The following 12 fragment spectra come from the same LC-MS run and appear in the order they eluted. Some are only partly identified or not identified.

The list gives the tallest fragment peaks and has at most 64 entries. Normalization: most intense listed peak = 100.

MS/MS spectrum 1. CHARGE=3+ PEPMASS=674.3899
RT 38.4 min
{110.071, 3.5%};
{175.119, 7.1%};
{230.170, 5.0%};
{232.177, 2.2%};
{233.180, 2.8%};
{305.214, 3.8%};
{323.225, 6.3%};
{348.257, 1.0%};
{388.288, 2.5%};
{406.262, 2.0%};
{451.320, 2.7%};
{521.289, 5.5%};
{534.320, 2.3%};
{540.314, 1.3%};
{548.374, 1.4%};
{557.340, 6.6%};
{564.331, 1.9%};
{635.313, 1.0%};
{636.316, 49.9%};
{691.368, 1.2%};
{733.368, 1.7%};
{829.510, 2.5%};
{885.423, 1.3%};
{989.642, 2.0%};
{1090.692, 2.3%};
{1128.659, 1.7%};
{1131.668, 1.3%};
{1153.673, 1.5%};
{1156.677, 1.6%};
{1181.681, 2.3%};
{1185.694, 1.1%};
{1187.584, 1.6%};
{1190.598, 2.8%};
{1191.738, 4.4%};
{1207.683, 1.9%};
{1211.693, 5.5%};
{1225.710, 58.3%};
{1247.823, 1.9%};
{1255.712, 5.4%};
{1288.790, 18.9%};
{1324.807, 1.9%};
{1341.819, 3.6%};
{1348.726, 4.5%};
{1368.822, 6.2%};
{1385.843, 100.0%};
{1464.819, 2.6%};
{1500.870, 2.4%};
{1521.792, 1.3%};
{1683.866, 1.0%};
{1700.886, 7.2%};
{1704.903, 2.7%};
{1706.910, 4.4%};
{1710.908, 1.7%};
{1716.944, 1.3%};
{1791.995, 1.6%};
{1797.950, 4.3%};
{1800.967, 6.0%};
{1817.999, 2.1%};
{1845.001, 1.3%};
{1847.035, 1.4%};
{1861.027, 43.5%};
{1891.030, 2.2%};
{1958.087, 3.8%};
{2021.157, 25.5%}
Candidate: (tmtpro)-TDDPPTTK(tmtpro)PLTAR
Confidence in the match: 99%
Calculated mass: 2020.1450 Da; Precursor error: +1.4 ppm; Residues whose order the peaks leave open: P9-A12
Matched peaks: 175.119 y1 | 557.340 y5 | 989.642 y6 | 1090.692 y7 | 1191.738 y8 | 1288.790 y9 | 1385.843 y10 | 1500.870 y11 | 406.262 b1 | 521.289 b2 | 636.316 b3 | 733.368 b4 | 1464.819 b8 | 1847.035 b12 | 540.314 y5-17 | 1368.822 y10-17 | 2021.157 precursor | 829.510 int. PPTTK(tmtpro) | 305.214 cleaved tag

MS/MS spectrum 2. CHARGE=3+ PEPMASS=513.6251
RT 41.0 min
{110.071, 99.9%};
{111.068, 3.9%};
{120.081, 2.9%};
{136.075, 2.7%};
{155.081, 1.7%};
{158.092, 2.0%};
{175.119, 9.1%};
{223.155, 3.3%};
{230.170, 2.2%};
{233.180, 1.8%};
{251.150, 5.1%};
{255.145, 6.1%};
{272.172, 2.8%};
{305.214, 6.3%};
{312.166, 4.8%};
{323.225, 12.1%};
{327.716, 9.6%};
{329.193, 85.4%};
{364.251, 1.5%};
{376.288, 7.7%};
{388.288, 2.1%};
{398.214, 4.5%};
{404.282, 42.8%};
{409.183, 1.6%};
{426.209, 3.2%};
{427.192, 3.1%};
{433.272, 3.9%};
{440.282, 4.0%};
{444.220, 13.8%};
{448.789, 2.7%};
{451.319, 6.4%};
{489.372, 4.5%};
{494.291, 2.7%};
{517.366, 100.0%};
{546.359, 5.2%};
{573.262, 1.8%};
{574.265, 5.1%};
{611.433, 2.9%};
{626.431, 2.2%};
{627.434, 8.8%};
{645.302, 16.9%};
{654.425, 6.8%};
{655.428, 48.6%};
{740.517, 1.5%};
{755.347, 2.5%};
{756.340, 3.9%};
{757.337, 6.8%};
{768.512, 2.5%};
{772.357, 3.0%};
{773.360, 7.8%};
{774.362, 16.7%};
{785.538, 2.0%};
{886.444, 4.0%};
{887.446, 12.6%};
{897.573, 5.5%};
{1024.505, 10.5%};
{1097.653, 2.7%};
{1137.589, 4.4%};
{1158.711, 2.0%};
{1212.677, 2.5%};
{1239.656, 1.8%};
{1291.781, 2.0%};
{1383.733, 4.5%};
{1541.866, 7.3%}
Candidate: (tmtpro)-VIHIQAEN(deam)GPR
Confidence in the match: 99%
Calculated mass: 1537.8537 Da; Precursor error: -0.2 ppm; Residues whose order the peaks leave open: Q5-A6
Matched peaks: 175.119 y1 | 272.172 y2 | 329.193 y3 | 444.220 y4 | 573.262 y5 | 772.357 y7 | 404.282 b1 | 517.366 b2 | 654.425 b3 | 327.716 b3^2+ | 158.092 y1-17 | 255.145 y2-17 | 312.166 y3-17 | 426.209 y4-18 | 427.192 y4-17 | 376.288 a1 | 489.372 a2 | 626.431 a3 | 155.081 int. GP | 223.155 int. IH-28 | 251.150 int. IH | 110.071 immonium H | 305.214 cleaved tag

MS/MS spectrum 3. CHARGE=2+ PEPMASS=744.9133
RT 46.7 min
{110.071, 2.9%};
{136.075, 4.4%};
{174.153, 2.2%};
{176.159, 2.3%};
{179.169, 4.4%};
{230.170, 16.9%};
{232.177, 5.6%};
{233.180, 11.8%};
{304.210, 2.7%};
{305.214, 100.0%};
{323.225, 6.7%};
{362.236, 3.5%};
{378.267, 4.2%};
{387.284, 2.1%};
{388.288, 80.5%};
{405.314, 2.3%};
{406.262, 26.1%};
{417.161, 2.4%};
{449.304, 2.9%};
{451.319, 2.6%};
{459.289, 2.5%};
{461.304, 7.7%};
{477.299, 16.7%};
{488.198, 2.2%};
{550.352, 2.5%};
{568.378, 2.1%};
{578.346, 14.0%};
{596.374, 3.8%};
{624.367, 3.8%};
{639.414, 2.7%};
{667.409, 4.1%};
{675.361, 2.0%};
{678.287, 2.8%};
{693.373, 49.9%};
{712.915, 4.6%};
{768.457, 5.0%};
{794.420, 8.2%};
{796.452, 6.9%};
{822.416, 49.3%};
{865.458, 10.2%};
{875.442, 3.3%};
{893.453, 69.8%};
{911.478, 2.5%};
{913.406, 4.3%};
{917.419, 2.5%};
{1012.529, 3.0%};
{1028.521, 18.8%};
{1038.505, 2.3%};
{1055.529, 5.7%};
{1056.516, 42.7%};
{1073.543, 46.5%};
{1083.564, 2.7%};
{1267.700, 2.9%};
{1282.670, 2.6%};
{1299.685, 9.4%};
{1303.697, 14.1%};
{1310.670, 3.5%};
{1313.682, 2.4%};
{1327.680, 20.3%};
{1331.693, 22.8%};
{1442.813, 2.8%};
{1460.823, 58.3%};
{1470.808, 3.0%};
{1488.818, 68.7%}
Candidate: not identified

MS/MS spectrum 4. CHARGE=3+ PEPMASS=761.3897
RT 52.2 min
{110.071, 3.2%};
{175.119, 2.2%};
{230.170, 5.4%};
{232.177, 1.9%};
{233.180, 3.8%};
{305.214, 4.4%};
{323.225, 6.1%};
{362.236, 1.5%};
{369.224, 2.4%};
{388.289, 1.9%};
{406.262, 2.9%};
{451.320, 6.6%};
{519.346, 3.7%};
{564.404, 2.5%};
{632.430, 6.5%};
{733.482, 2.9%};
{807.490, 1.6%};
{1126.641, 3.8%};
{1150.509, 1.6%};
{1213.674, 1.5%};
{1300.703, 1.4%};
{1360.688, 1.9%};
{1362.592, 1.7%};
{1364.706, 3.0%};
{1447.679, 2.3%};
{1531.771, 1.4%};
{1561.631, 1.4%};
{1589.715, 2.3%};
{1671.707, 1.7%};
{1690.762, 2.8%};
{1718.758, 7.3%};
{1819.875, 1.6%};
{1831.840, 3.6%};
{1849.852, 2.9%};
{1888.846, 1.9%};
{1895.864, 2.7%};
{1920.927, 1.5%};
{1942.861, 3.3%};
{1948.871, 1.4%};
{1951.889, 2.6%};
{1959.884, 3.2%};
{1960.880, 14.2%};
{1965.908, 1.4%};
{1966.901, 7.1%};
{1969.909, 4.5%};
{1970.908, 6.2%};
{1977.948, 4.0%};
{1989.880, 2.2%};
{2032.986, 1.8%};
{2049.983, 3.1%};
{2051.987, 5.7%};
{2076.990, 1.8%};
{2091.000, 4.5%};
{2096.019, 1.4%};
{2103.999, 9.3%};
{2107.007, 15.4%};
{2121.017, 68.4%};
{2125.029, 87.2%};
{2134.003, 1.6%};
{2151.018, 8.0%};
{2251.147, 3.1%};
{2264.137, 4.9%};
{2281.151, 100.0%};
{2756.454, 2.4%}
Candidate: no reliable match

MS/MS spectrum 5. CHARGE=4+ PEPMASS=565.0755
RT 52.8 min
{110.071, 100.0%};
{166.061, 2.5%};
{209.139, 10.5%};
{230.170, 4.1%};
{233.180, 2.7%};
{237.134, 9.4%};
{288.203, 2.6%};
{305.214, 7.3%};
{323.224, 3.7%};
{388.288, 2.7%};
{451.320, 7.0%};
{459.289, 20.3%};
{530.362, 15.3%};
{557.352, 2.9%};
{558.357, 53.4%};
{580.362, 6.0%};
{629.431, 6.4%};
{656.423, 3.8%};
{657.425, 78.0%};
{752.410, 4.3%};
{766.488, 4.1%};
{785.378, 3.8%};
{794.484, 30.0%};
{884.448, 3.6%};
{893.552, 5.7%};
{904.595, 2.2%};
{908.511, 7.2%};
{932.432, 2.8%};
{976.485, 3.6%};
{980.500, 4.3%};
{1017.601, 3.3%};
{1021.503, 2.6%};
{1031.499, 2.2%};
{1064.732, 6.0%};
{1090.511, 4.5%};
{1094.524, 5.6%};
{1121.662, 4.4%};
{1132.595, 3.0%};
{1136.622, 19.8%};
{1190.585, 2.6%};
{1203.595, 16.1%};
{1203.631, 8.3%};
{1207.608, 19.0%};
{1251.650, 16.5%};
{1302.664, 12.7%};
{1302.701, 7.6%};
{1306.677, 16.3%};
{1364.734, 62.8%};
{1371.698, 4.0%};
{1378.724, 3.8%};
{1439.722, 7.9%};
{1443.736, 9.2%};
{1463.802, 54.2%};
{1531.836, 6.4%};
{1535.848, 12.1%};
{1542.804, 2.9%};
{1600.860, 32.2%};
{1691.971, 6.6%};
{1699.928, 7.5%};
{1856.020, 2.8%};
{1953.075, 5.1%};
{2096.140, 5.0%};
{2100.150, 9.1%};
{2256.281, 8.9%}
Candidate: (tmtpro)-PGVVHVIDIDRGDEK(tmtpro)
Confidence in the match: 99%
Calculated mass: 2256.2723 Da; Precursor error: +0.3 ppm; Residues whose order the peaks leave open: I9-D10, G12-D13
Matched peaks: 451.320 y1 | 580.362 y2 | 752.410 y4 | 908.511 y5 | 1136.622 y7 | 1251.650 y8 | 1364.734 y9 | 1463.802 y10 | 1600.860 y11 | 1699.928 y12 | 1856.020 y14 | 459.289 b2 | 558.357 b3 | 657.425 b4 | 794.484 b5 | 893.552 b6 | 1121.662 b8 | 530.362 a3 | 629.431 a4 | 766.488 a5 | 209.139 int. VH-28 | 237.134 int. VH | 110.071 immonium H | 305.214 cleaved tag

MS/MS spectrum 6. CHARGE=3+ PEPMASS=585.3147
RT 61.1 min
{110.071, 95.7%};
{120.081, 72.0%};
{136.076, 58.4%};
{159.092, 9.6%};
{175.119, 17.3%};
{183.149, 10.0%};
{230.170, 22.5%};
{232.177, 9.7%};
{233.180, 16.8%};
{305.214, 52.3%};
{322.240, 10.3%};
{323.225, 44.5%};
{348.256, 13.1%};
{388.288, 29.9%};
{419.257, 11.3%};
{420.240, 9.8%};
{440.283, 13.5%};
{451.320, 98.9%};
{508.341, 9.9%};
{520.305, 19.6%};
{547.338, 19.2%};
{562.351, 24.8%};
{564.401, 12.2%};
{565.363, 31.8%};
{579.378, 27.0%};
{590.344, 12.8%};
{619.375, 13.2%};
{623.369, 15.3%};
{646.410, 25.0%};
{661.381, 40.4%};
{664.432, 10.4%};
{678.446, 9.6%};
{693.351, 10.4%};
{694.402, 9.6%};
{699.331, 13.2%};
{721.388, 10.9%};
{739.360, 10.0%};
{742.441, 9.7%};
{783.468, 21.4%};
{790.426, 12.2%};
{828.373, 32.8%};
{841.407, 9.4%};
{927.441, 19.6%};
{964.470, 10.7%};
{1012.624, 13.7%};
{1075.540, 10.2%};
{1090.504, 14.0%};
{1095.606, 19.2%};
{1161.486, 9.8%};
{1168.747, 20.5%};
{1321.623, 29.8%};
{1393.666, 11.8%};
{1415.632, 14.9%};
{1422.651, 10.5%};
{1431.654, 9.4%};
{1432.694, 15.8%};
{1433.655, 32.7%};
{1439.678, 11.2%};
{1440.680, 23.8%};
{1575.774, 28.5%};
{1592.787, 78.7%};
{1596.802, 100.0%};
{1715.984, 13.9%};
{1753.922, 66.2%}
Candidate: (tmtpro)-NIEEVYVGGK(tmtpro) plus a calcium ion in place of two protons (+37.947 Da), site not determined
Confidence in the match: 90%
Matched peaks: 451.320 y1 | 508.341 y2 | 565.363 y3 | 664.432 y4 | 419.257 b1 | 699.331 b3 | 828.373 b4 | 927.441 b5 | 1090.504 b6 | 1753.922 precursor | 136.076 immonium Y | 305.214 cleaved tag

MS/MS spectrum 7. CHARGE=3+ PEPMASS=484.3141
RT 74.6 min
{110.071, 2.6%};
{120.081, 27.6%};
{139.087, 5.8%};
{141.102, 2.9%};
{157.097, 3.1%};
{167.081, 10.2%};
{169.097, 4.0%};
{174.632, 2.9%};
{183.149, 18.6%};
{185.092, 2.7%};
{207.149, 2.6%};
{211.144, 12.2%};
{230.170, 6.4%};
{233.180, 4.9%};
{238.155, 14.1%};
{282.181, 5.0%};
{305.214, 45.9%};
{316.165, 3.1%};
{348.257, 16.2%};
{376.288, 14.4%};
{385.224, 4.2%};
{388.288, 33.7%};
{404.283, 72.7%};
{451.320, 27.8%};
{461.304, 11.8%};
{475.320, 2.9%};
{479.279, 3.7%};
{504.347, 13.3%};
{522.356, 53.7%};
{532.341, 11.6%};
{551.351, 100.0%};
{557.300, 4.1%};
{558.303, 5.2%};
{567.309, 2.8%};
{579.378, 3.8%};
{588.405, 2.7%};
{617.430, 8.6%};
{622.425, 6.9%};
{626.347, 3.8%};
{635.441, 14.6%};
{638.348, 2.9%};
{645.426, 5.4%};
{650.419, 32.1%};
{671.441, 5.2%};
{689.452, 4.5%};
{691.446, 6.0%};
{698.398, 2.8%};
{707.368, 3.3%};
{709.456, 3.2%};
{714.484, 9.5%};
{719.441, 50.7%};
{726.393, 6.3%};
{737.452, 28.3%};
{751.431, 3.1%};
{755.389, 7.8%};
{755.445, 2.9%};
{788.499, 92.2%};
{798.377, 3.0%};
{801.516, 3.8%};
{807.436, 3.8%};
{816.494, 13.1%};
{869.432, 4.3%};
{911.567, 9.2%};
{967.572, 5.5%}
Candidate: unidentified

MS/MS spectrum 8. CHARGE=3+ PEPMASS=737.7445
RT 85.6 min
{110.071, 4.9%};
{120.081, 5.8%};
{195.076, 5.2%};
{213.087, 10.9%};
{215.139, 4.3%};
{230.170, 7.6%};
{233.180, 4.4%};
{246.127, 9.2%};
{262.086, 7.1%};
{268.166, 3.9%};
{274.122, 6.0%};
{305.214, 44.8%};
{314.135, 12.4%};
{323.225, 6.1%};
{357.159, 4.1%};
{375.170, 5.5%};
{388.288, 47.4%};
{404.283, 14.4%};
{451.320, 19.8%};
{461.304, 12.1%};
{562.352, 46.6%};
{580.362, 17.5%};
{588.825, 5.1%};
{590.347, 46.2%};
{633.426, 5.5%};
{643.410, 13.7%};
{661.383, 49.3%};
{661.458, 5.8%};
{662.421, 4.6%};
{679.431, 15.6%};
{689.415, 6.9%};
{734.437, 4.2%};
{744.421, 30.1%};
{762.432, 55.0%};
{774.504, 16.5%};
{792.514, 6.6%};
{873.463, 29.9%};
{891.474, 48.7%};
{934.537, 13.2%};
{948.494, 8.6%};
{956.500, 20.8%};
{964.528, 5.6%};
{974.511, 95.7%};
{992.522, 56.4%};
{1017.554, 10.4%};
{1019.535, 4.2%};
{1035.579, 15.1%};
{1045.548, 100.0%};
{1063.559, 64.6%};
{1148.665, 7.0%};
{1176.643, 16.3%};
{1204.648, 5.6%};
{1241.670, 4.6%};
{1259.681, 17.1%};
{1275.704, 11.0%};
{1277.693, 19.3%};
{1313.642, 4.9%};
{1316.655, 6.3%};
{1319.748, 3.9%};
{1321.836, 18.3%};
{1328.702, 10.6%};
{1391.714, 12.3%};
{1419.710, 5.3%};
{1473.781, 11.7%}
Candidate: (tmtpro)-VGEATETALT(-h2o)C(cam)LVEK(tmtpro)
Confidence in the match: 45%
Competing matches: (tmtpro)-VGEATETALTC(cam)LVE(-h2o)K(tmtpro) (5%)
The fragments leave the site open.
Matched peaks (first sequence): 451.320 y1 | 580.362 y2 | 679.431 y3 | 792.514 y4 | 1035.579 y6 | 1148.665 y7 | 404.283 b1 | 461.304 b2 | 590.347 b3 | 661.383 b4 | 762.432 b5 | 891.474 b6 | 992.522 b7 | 1063.559 b8 | 1176.643 b9 | 1259.681 b10 | 1419.710 b11 | 774.504 y4-18 | 934.537 y5-18 | 744.421 b5-18 | 873.463 b6-18 | 974.511 b7-18 | 1045.548 b8-18 | 1241.670 b10-18 | 562.352 a3 | 734.437 a5 | 964.528 a7 | 1391.714 a11 | 246.127 int. C(cam)L-28 | 268.166 int. ALT(-h2o) | 274.122 int. C(cam)L | 357.159 int. LT(-h2o)C(cam) | 305.214 cleaved tag

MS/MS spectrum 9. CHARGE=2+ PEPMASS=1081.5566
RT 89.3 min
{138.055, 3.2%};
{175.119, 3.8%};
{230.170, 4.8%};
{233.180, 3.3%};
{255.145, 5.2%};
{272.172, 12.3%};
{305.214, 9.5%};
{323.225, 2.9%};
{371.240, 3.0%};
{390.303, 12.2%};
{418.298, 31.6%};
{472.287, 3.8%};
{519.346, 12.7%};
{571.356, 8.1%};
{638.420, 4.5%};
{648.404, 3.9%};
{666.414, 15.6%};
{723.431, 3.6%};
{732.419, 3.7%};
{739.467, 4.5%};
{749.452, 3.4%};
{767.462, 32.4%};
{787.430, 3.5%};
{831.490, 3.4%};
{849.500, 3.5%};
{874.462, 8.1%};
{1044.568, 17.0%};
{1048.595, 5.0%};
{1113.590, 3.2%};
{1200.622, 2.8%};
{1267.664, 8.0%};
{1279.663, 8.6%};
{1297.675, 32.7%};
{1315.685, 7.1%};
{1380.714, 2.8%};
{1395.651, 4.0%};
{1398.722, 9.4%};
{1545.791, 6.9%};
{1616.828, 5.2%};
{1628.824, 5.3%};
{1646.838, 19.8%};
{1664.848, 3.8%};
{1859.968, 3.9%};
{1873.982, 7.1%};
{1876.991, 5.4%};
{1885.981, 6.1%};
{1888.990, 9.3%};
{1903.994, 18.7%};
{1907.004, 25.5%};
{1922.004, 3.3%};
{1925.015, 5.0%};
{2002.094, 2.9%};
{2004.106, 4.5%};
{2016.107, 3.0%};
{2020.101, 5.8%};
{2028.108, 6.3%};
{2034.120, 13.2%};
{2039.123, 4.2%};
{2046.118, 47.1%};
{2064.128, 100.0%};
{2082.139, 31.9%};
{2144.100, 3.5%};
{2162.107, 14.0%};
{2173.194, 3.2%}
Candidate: (tmtpro)-ITFTPSS(ph)GISSEVTVPR
Confidence in the match: 85%
Competing matches: (tmtpro)-ITFTPS(ph)SGISSEVTVPR (15%)
The fragments leave the site open.
Calculated mass: 2161.0993 Da; Precursor error: -0.3 ppm; Residues whose order the peaks leave open: P5-S7, G8-I9, S11-E12
Matched peaks (first sequence): 175.119 y1 | 272.172 y2 | 371.240 y3 | 472.287 y4 | 571.356 y5 | 787.430 y7 | 874.462 y8 | 1044.568 y10 | 1395.651 y13 | 418.298 b1 | 519.346 b2 | 666.414 b3 | 767.462 b4 | 255.145 y2-17 | 1113.590 y11-98 | 1200.622 y12-98 | 1297.675 y13-98 | 1398.722 y14-98 | 1545.791 y15-98 | 1646.838 y16-98 | 648.404 b3-18 | 749.452 b4-18 | 390.303 a1 | 638.420 a3 | 739.467 a4 | 2162.107 precursor | 305.214 cleaved tag

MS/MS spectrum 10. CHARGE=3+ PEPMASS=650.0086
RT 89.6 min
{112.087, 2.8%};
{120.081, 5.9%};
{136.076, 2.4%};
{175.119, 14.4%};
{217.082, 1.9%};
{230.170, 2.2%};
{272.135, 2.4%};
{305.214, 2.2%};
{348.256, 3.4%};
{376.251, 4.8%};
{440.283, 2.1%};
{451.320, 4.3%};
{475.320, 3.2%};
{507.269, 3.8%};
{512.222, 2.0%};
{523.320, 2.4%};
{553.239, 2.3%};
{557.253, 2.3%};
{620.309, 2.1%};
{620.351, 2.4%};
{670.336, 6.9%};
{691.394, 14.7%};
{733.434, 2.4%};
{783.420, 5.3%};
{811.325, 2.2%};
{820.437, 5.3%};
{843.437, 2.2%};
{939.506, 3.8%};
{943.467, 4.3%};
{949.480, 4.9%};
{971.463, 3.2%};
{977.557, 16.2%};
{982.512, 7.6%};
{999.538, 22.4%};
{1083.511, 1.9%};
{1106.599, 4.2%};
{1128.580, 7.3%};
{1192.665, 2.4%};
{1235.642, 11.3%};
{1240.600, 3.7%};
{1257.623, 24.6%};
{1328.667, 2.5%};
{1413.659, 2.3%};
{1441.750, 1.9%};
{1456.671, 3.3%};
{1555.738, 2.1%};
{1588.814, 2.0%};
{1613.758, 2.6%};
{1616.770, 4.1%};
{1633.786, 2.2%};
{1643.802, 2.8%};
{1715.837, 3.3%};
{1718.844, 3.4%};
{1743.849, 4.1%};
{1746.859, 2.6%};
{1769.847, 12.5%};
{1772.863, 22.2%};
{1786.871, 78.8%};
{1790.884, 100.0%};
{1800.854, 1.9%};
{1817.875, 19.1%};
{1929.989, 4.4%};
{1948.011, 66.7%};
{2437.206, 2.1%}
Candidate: (tmtpro)-AVTDEEPFLIFANR and a sodium ion in place of a proton (+21.982 Da), position not fixed by the fragments
Confidence in the match: 90%
Matched peaks: 175.119 y1 | 507.269 y4 | 620.351 y5 | 733.434 y6 | 977.557 y8 | 1128.580 y9 | 1257.623 y10 | 376.251 b1 | 475.320 b2 | 691.394 b4 | 820.437 b5 | 971.463 b6 | 1328.667 b9 | 1441.750 b10 | 1588.814 b11 | 272.135 y2-17 | 1240.600 y10-17 | 620.309 y10-18^2+ | 1456.671 y12-17 | 1555.738 y13-17 | 348.256 a1 | 943.467 a6 | 1948.011 precursor | 112.087 immonium R-17 | 120.081 immonium F | 305.214 cleaved tag

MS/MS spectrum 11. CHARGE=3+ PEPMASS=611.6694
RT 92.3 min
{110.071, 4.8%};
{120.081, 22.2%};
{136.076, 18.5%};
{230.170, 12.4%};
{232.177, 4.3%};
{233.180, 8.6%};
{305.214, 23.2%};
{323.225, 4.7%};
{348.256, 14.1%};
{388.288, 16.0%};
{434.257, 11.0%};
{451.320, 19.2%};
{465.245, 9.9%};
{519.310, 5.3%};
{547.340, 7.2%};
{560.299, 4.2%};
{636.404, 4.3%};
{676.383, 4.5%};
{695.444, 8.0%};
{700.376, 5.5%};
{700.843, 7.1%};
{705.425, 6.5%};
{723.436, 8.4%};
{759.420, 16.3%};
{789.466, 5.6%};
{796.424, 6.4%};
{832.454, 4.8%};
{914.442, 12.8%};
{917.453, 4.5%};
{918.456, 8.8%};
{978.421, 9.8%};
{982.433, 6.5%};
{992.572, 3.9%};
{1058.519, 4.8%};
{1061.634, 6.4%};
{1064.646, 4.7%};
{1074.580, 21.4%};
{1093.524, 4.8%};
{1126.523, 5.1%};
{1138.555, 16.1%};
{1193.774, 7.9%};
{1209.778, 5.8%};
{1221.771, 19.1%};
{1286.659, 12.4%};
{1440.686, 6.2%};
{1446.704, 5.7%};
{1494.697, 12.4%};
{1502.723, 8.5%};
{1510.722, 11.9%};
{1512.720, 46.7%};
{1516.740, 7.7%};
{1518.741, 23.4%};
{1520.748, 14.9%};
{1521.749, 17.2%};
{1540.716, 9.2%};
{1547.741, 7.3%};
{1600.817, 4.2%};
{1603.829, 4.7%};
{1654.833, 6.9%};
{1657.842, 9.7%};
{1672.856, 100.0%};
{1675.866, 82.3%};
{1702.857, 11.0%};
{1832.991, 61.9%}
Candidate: (tmtpro)-ELPDLEDLMK(tmtpro) and a sodium ion in place of a proton (+21.982 Da), position not fixed by the fragments
Confidence in the match: 40%
Matched peaks: 451.320 y1 | 695.444 y3 | 1074.580 y6 | 1286.659 y8 | 700.376 y9^2+ | 434.257 b1 | 547.340 b2 | 759.420 b4 | 1138.555 b7 | 1832.991 precursor | 305.214 cleaved tag

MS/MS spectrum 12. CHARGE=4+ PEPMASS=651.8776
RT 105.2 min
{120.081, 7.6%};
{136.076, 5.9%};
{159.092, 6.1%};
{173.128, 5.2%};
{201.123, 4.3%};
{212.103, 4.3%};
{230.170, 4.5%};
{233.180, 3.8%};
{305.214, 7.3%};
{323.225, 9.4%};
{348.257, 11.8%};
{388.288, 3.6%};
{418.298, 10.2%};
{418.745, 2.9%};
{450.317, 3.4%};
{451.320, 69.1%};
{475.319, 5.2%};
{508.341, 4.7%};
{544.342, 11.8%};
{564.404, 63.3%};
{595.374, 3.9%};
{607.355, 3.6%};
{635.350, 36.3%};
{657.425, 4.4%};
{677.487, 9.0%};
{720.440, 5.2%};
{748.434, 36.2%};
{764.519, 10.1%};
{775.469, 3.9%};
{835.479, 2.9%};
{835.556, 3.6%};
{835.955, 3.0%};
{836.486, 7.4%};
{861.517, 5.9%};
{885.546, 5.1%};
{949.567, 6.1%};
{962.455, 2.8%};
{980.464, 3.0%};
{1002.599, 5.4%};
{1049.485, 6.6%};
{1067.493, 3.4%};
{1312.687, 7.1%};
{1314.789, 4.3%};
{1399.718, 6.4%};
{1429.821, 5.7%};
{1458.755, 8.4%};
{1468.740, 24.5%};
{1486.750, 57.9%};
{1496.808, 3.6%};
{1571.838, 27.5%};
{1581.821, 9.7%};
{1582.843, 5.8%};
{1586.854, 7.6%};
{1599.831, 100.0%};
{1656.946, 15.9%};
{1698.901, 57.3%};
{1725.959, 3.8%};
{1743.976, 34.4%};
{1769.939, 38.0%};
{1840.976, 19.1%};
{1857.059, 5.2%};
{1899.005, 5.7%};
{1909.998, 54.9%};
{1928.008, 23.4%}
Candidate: (tmtpro)-IGC(cam)LLSGGLDSSLVAASLLK(tmtpro) + a sodium ion in place of a proton (+21.982 Da) (site open)
Confidence in the match: 90%
Matched peaks: 451.320 y1 | 564.404 y2 | 677.487 y3 | 764.519 y4 | 835.556 y5 | 1429.821 y11 | 1656.946 y14 | 1743.976 y15 | 1857.059 y16 | 418.298 b1 | 475.319 b2 | 635.350 b3 | 748.434 b4 | 861.517 b5 | 1312.687 b10 | 1399.718 b11 | 1486.750 b12 | 1599.831 b13 | 1698.901 b14 | 1769.939 b15 | 1840.976 b16 | 1928.008 b17 | 1725.959 y15-18 | 1468.740 b12-18 | 1581.821 b13-18 | 1909.998 b17-18 | 607.355 a3 | 720.440 a4 | 1458.755 a12 | 1571.838 a13 | 173.128 int. LS-28 | 201.123 int. LS | 305.214 cleaved tag

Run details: The sample was sourced from Rattus norvegicus. The sample: material: hippocampus; time: aged (70 weeks old at start); tmt mix: ethanol gavage and water gavage rats; fraction: 24. Digested with trypsin. The measurements were made on Q Exactive HF.